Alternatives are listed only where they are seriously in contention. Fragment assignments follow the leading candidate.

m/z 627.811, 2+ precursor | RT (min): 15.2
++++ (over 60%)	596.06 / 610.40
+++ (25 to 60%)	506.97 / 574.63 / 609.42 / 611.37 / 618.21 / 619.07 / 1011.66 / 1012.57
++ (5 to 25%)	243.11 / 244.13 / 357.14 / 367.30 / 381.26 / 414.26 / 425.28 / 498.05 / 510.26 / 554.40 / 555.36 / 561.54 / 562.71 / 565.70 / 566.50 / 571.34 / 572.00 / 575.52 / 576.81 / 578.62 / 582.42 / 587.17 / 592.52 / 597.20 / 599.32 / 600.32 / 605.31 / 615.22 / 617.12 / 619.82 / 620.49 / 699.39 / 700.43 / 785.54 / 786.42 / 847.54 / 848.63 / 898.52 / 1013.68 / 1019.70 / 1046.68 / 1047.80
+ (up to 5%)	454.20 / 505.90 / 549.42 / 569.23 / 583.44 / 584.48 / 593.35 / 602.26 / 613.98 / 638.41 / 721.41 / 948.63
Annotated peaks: y8²⁺ = 506.97, y8 = 1012.57, b8 = 1011.66, y6 = 785.54, b5-H2O = 599.32, y2 = 244.13, y5-H2O = 620.49, y9²⁺ = 571.34, y7 = 898.52, y8 iso1 = 1013.68, b3 = 357.14, y3 = 381.26, y4 = 510.26, y6 iso1 = 786.42, b2 = 243.11, y5 = 638.41
Top candidate: IENLM[Oxidation]QEHPK
Conf.: 0.99
Modifications: oxidation on M5
Calculated mass: 1253.6074 Da
Intensity explained: 21%
Backbone bonds with an ion: 8 of 9
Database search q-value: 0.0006
Observed mass: 1253.607 Da
Stretches of unproven order: P9-K10

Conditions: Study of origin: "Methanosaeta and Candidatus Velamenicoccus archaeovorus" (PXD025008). Sample conditions: run type: fraction series; organism: Methanosaeta and Candidatus Velamenicoccus archaeovorus (enrichment culture); material: cells; medium: methanogenic medium with limonene as carbon source; fraction: gel slice 10. Protein cleavage by trypsin. The instrument was LTQ Orbitrap Velos, and the fragmentation method was CID. Fragment tolerance: 0.5 m/z.